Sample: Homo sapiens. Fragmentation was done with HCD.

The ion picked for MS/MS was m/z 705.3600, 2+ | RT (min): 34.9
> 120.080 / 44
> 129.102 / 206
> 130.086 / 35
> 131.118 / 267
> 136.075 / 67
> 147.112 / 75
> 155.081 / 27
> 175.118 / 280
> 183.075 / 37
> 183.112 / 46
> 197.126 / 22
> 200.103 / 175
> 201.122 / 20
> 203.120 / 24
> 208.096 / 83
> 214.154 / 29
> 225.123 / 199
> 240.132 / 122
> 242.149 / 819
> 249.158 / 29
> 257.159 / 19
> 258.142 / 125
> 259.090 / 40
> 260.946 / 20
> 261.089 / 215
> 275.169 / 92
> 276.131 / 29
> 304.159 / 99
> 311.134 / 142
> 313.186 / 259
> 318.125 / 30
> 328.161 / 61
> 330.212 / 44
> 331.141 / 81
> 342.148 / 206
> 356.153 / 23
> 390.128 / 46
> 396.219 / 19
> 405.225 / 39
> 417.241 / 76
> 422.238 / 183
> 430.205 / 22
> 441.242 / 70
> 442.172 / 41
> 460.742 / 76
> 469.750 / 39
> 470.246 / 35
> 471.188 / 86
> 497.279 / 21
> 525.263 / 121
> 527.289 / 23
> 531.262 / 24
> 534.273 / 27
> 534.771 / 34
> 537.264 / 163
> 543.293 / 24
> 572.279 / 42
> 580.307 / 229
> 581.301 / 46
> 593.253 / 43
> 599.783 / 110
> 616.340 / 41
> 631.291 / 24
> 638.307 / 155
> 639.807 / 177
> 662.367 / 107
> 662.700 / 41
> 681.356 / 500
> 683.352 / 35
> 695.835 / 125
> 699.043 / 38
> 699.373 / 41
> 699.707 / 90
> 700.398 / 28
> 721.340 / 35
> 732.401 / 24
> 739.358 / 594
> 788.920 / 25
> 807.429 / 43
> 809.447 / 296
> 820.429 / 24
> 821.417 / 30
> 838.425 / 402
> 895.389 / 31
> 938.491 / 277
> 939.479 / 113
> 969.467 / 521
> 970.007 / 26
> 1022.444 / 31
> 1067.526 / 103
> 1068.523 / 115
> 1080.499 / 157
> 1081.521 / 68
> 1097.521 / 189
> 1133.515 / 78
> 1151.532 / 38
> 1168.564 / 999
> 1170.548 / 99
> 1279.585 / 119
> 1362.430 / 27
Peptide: IQAQMVTTDFQK
Confidence: 99%
Modifications: none
Molecular formula: C61H100N16O20S
Precursor error: +2.4 ppm
Matched intensity: 53%
Bonds covered: 10 of 11
From protein: Proteasome subunit beta type-3 (PSMB3, P49720)
Neutral mass: 1408.705 Da
Order not shown by the fragments: I1-Q2
Peaks accounted for: 147.11 is y1, 275.17 is y2, 422.24 is y3, 537.26 is y4, 638.31 is y5, 739.36 is y6, 838.43 is y7, 969.47 is y8, 1097.52 is y9, 1168.56 is y10, 242.15 is b2, 313.19 is b3, 441.24 is b4, 572.28 is b5, 129.10 is y1-H2O, 130.09 is y1-NH3, 257.16 is y2-H2O, 258.14 is y2-NH3, 721.34 is y6-H2O, 1080.50 is y9-NH3, 1151.53 is y10-NH3, 1279.59 is y11-NH3, 639.81 is y11-H2O^2, 225.12 is b2-NH3, 214.15 is a2, 183.11 is int(VT-H2O), 200.10 is int(QA), 201.12 is int(VT), 276.13 is int(FQ), 318.13 is int(TTD), 328.16 is int(QAQ), 331.14 is int(AQM), 120.08 is Imm-F